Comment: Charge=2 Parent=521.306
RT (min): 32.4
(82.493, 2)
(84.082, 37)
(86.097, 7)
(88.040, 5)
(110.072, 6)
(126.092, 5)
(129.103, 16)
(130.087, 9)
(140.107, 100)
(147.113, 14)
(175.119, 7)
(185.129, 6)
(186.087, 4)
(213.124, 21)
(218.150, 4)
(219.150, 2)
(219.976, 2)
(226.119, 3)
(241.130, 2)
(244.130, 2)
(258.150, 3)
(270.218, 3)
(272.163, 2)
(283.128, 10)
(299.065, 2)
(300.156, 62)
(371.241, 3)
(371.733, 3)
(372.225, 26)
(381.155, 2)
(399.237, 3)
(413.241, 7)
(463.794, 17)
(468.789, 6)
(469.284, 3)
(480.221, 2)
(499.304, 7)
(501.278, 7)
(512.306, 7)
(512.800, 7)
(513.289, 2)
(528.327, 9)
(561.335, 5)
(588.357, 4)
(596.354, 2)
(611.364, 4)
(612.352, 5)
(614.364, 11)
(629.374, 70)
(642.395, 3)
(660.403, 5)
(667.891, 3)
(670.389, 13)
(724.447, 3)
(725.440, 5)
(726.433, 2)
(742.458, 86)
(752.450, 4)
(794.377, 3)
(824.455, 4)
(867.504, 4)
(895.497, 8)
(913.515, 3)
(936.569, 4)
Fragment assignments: 147.113: y1; 218.150: y2; 372.225: y4; 528.327: y5; 629.374: y6; 742.458: y7; 371.733: y7^2+; 463.794: y8^2+; 300.156: b2; 413.241: b3; 670.389: b5; 895.497: b8; 129.103: y1-H2O; 130.087: y1-NH3; 611.364: y6-H2O; 612.352: y6-NH3; 724.447: y7-H2O; 283.128: b2-NH3; 88.040: a1; 272.163: a2; 642.395: a5; 867.504: a8; 512.306: prec-H2O^2+; 226.119: internal PGA; 371.241: internal ITR; 84.082: immonium K-NH3; 86.097: immonium L/I
Top candidate: DK[+56.0262]ITRPGAK
Match confidence: 90%
Not ruled out: none in contention
Modifications: propionylation on K2
Intensity explained: 63%
Cleavages seen: 7 of 8
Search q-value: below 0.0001
Source protein: DnaJ homolog subfamily B member 11 (DNAJB11, Q9UBS4)
Order not fixed by the main ion series: P6-G7

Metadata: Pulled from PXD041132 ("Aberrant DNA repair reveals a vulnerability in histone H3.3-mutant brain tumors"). The sample originates from Homo sapiens. Sample conditions: strain: U2OS; material: cells (histone gel bands from total extract). For digestion, trypsin was used. Instrument used: Q Exactive HF. Fragmentation used: HCD.